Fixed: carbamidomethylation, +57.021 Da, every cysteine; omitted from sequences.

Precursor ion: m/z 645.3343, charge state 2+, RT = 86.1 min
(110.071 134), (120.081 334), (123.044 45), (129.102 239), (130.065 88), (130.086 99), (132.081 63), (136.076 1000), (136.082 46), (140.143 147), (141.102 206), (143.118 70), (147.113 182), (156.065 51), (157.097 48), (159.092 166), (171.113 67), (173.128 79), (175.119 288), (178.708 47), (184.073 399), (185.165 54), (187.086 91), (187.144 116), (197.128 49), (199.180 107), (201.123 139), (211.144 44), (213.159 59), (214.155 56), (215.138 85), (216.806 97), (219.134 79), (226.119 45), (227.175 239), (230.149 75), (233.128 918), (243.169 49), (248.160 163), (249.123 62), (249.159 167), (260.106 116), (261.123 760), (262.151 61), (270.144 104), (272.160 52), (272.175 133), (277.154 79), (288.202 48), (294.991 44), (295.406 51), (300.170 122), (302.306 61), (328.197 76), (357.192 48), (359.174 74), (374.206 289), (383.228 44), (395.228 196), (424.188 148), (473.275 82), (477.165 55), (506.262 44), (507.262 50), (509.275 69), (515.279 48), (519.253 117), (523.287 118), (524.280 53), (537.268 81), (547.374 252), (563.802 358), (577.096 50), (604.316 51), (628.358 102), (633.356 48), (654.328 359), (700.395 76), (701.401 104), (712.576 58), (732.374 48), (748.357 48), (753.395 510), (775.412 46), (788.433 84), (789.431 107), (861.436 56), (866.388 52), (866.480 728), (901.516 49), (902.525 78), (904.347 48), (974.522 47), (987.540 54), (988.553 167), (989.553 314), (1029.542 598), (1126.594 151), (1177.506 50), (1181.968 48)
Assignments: 147.113 [y1], 248.160 [y2], 395.228 [y3], 523.287 [y4], 654.328 [y5], 753.395 [y6], 866.480 [y7], 1029.542 [y8], 515.279 [y8++], 1126.594 [y9], 563.802 [y9++], 261.123 [b2], 424.188 [b3], 537.268 [b4], 129.102 [y1-H2O], 130.086 [y1-NH3], 230.149 [y2-H2O], 506.262 [y4-NH3], 233.128 [a2], 509.275 [a4], 185.165 [int(LV-CO)], 213.159 [int(LV)], 249.123 [int(FT)], 249.159 [int(YL-CO)], 260.106 [int(MQ)], 277.154 [int(YL)], 359.174 [int(VMQ)], 374.206 [int(PYL)], 473.275 [int(PYLV)], 507.262 [int(YLVM)], 604.316 [int(PYLVM)], 732.374 [int(PYLVMQ)], 120.081 [immonium F], 136.076 [immonium Y]
Candidates, best first:
* YPYLVMQFTK: 99%
Modified residues: none
Chemical formula: C63H92N12O15S
Error: +1.1 ppm
Intensity explained: 57%
Cleavages seen: 9 of 9
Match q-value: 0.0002
Stretches of unproven order: none

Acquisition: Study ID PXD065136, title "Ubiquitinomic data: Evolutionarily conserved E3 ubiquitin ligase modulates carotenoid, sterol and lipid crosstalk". Sample source (organism): Phaffia rhodozyma. Experimental condition: strain: CBS 6938; genotype: wild type; material: cells; time: 12 h culture; extract: K-ε-GG ubiquitin remnant peptide enrichment. Protease for the digest: trypsin. The mass spectrometer used was Q Exactive HF-X, with HCD as the fragmentation method.